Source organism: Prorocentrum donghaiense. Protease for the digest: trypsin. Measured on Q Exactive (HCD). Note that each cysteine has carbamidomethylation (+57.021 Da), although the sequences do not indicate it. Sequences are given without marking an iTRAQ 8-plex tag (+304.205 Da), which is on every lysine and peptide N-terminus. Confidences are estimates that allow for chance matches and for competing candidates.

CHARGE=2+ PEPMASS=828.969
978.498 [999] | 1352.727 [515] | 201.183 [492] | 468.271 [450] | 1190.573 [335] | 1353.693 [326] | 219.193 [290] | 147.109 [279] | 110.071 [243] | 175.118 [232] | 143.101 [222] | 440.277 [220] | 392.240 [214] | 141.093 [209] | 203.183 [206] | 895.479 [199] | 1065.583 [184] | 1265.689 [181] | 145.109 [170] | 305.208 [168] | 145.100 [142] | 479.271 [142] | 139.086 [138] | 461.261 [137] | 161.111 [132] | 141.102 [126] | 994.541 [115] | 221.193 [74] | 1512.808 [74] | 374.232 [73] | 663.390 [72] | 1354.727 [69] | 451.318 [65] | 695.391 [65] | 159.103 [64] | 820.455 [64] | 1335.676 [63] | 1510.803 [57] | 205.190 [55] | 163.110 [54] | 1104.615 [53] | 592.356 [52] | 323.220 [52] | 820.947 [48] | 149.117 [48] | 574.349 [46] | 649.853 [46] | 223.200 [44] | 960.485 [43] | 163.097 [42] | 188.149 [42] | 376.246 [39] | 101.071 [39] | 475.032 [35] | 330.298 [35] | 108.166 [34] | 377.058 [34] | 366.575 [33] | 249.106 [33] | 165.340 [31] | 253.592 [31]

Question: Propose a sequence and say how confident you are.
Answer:
#1 SSIAVAEAAHGLAR	0.99

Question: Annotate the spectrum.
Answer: imm(H) (110.071) | y1 (175.118) | b1 (392.240) | y9 (895.479) | y11 (1065.583) | y13 (1265.689) | b2 (479.271) | b2-18 (461.261) | y10 (994.541) | b4 (663.390) | y7 (695.391) | parent-17^2 (820.455) | b9 (1104.615) | b3 (592.356) | b3-18 (574.349) | b11^2 (649.853)

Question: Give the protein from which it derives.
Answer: fructose-bisphosphate aldolase (PCOR1329_LOCUS46059, A0ABN9U939, Prorocentrum cordatum), residues 241 to 254; it is shared, with other genes numbering 4.

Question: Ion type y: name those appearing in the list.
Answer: y1, y7, y9, y10, y11 and y13.